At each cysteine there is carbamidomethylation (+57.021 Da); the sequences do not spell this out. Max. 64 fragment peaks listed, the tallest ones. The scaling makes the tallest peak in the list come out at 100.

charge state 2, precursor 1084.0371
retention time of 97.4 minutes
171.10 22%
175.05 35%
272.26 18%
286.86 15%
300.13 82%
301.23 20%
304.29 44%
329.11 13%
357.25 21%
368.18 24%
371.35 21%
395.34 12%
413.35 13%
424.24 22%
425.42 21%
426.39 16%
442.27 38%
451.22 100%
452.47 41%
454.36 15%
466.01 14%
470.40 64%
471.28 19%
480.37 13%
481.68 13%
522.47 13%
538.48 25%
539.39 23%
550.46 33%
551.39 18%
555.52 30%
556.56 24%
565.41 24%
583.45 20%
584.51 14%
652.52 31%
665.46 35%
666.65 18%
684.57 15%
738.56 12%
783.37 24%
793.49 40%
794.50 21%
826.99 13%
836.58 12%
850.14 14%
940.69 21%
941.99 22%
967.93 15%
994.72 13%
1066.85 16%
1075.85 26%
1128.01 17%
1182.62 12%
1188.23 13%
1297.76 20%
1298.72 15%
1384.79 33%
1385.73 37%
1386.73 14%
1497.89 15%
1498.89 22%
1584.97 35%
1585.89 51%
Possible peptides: {"LGELGISLSDNQFQDVFER": "secure"}
PTMs: none | Bond coverage: 16 of 18 | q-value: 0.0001 | From protein: 2-isopropylmalate synthase (leuA, A0A2N9AQT8) | Protein positions: 348-366 | Measured neutral mass: 2166.060 Da | Stretches of unproven order: L1-G2, N11-Q12
Labelled peaks: 171.10 [b2+] | 175.05 [y1+] | 272.26 [a3+] | 300.13 [b3+] | 304.29 [y2+] | 395.34 [b4-H2O+] | 413.35 [b4+] | 451.22 [y3+] | 452.47 [b5-H2O+] | 470.40 [b5+] | 471.28 [b5+ isotope] | 550.46 [y4+] | 555.52 [a6+] | 565.41 [b6-H2O+] | 583.45 [b6+] | 652.52 [b7-H2O+] | 665.46 [y5+] | 666.65 [y5+ isotope] | 783.37 [b8+] | 793.49 [y6+] | 794.50 [y6+ isotope] | 940.69 [y7+] | 1182.62 [y9+] | 1297.76 [y10+] | 1298.72 [y10+ isotope] | 1384.79 [y11+] | 1497.89 [y12+] | 1584.97 [y13+]

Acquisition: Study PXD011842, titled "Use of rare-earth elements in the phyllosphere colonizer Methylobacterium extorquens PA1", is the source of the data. Sample organism: Methylorubrum extorquens PA1. Conditions of this sample: strain: PA1; material: bacterial cells. Digestion enzyme: trypsin. Acquisition details: instrument Orbitrap Fusion, fragmentation HCD. The fragment scans are low resolution (about ±0.5 m/z).